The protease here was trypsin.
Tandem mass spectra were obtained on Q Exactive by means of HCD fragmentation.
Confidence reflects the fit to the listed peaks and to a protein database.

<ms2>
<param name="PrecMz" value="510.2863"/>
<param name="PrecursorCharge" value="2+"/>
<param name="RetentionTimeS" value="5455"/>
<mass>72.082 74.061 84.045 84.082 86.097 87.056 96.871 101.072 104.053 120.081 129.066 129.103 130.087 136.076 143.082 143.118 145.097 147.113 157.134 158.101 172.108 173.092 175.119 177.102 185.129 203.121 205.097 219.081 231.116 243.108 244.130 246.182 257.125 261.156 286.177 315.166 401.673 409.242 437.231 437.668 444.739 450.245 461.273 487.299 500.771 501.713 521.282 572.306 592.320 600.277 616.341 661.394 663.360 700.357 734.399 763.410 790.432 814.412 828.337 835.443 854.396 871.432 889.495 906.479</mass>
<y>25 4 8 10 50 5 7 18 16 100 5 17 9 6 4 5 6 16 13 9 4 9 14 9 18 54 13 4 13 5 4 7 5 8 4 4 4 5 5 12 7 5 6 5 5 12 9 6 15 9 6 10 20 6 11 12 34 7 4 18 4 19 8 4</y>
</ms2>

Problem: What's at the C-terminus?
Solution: Residue: arginine (R).

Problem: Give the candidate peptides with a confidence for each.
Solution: IATAAAAFQR
Posterior probability: 0.99

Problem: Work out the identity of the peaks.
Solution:
mz,ion
120.08,imm F
86.10,imm L/I
663.36,y6+
185.13,b2+
835.44,y8+
101.07,imm Q
592.32,y5+
175.12,y1+
157.13,a2+
734.40,y7+
521.28,y4+
84.05,imm Q-NH3
444.74,y9-H2O++
450.25,y3+
906.48,y9+
315.17,internal-ATAA
74.06,imm T
286.18,b3+
244.13,internal-ATA

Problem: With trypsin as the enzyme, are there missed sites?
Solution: It has none.

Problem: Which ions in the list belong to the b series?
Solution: b2 and b3.